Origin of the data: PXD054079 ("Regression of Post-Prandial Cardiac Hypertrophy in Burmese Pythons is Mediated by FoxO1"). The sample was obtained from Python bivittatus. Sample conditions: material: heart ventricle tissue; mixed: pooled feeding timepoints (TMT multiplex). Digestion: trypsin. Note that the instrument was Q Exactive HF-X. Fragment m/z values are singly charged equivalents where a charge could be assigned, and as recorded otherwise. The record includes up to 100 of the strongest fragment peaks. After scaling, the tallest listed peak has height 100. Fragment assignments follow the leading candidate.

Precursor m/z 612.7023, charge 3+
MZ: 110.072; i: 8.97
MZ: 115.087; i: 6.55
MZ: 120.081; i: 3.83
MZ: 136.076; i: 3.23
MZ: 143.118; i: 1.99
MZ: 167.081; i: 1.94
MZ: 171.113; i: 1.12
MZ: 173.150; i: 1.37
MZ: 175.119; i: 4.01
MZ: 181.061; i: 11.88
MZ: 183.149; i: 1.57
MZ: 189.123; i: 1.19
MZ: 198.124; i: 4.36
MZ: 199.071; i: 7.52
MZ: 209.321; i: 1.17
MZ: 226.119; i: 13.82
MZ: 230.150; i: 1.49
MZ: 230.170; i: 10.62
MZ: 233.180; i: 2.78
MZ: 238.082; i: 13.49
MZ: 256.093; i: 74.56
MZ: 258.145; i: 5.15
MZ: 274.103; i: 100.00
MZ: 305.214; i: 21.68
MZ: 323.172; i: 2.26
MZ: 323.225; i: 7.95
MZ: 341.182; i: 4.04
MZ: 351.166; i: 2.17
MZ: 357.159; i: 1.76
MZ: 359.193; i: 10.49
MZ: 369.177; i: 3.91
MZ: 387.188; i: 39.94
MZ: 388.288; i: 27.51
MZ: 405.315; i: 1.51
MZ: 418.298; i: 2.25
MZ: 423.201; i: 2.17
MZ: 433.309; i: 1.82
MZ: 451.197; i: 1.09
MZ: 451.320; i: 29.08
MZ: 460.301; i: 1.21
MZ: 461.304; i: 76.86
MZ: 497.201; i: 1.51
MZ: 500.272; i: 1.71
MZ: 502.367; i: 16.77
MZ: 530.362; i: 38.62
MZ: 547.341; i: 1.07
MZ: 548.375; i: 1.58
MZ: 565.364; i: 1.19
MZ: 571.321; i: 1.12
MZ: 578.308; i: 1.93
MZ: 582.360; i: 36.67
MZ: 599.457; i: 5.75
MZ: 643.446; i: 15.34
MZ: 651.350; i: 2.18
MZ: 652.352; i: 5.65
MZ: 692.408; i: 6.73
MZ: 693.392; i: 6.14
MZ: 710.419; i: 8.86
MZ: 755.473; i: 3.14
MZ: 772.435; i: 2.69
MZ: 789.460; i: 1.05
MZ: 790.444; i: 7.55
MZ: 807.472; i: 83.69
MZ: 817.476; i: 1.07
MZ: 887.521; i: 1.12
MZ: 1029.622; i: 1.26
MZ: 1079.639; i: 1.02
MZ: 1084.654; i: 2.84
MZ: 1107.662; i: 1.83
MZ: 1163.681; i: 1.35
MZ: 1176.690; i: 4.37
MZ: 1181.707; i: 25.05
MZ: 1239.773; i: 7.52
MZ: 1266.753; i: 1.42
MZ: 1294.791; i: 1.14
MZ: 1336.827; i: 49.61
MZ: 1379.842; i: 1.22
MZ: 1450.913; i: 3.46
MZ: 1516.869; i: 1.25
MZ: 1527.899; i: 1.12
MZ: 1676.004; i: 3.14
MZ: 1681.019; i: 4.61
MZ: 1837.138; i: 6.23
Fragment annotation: y1 (451.320) | y2 (582.360) | y3 (710.419) | y4 (807.472) | y5 (1239.773) | y6 (1336.827) | b3 (274.103) | b4 (387.188) | b5 (500.272) | b7 (1029.622) | b10++ (693.392) | y1-H2O (433.309) | y3-H2O (692.408) | y4-H2O (789.460) | y4-NH3 (790.444) | b2-H2O (199.071) | b3-H2O (256.093) | b4-H2O (369.177) | a4 (359.193) | internal GL-CO (143.118) | internal GL (171.113) | internal PQ-CO (198.124) | internal PQ (226.119) | internal SGL (258.145) | internal PQM (357.159) | internal PK[TMTpro]-CO (502.367) | internal PK[TMTpro] (530.362) | internal LPK[TMTpro] (643.446) | internal PK[TMTpro]PQ (755.473) | whole tag (305.214)
Putative peptide: [Acetyl]-SSGLLPK[TMTpro]PQMK[TMTpro] 99%
PTMs: acetylation on the N-terminus, a TMTpro tag on K7 and a TMTpro tag on K11
Share of listed intensity explained: 67%
Backbone bonds with an ion: 8 of 10
Protein's organism: Python bivittatus
Order taken from the database: S1-G3